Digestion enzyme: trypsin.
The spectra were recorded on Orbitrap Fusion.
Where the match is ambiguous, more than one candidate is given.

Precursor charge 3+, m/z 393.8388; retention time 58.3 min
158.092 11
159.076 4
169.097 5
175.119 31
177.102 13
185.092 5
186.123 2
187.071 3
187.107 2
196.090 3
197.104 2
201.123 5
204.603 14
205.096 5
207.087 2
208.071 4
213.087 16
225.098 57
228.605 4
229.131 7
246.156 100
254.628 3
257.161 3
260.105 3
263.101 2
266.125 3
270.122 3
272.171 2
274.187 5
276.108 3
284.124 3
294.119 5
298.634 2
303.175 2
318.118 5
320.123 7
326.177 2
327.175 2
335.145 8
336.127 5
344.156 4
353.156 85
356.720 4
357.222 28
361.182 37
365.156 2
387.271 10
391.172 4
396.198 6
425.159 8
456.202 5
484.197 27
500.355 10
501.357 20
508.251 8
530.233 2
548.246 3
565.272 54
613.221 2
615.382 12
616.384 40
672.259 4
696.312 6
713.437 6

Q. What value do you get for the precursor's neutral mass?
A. The neutral mass is 1178.495 Da, from (m/z − 1.00728) × 3.

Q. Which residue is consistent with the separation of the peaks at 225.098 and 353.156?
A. The residue matching the gap of 128.058 is glutamine (Q), residue mass 128.059.

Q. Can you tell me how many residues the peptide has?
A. Length: 10 residues.

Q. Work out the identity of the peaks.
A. [(158.092, "y1-NH3"), (159.076, "DA-CO internal"), (175.119, "y1"), (177.102, "GF-CO internal"), (187.071, "DA internal"), (197.104, "a2"), (205.096, "GF internal"), (207.087, "b2-H2O"), (225.098, "b2"), (229.131, "y2-NH3"), (246.156, "y2"), (254.628, "y4++"), (260.105, "QM internal"), (263.101, "FD internal"), (266.125, "HQ internal"), (320.123, "GFD internal"), (335.145, "b3-H2O"), (336.127, "b3-NH3"), (344.156, "y3-NH3"), (353.156, "b3"), (361.182, "y3"), (456.202, "a4"), (484.197, "b4"), (508.251, "y4"), (548.246, "y5-NH3"), (565.272, "y5"), (672.259, "b6"), (696.312, "y6")]

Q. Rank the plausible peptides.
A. SHQMMGFDAR
ID confidence: 0.99
Lower-ranked matches: -
Probable co-eluting peptide: APDIIVR/2 at m/z 392.24, with b2 169.097, y2 274.187, b3 284.124, y3 387.271, y4 500.355, y5 615.382